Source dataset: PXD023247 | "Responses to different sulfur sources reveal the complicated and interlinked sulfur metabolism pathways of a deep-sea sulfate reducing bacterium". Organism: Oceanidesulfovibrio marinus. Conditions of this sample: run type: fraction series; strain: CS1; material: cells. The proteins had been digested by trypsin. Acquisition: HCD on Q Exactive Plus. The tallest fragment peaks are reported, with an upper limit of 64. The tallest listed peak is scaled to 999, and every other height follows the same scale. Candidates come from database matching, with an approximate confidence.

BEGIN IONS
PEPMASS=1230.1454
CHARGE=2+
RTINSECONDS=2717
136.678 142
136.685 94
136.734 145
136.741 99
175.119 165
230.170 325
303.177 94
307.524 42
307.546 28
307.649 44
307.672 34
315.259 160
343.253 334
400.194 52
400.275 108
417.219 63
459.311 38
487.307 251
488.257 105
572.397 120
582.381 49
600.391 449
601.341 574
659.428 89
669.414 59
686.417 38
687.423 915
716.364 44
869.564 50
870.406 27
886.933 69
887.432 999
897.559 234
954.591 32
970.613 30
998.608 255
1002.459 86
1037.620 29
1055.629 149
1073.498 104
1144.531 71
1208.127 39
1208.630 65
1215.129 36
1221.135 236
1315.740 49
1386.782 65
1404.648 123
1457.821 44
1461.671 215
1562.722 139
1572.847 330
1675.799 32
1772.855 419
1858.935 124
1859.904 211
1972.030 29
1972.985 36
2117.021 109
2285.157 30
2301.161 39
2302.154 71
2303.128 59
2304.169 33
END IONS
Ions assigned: 175.119 y1 | 230.170 whole tag | 303.177 y3 | 315.259 a1 | 343.253 b1 | 400.194 y4-NH3 | 400.275 b2 | 417.219 y4 | 459.311 a3 | 487.307 b3 | 488.257 y5 | 572.397 a4 | 582.381 b4-H2O | 600.391 b4 | 601.341 y6 | 659.428 a5 | 669.414 b5-H2O | 687.423 b5 | 716.364 y7 | 869.564 a7 | 870.406 y9-NH3 | 886.933 y18(2+) | 887.432 y9 | 897.559 b7 | 970.613 a8 | 998.608 b8 | 1002.459 y10 | 1037.620 b9-H2O | 1055.629 b9 | 1073.498 y11 | 1144.531 y12 | 1221.135 precursor-H2O(2+) | 1315.740 b11 | 1386.782 b12 | 1404.648 y14 | 1457.821 b13 | 1461.671 y15 | 1562.722 y16 | 1572.847 b14 | 1675.799 y17 | 1772.855 y18 | 1858.935 b17 | 1972.030 b18 | 1972.985 y20 | 2117.021 y22 | 2285.157 b22
Ranking:
1) (tmt)-IGSLSPLTGPYAADGNDIANGAR, high, 99%
PTMs: a TMT 6/10/11-plex tag on the N-terminus
Formula: C103[13C]4H172N29[15N]O36
Calculated mass: 2458.2655 Da
Mass error: +4.4 ppm
Protein: Branched-chain amino acid ABC transporter substrate-binding protein (DQK91_04950, A0A6P1ZNW6)
Location: 30-52
Neutral mass: 2458.276 Da
Order taken from the database: P10-Y11, G15-N16, G21-A22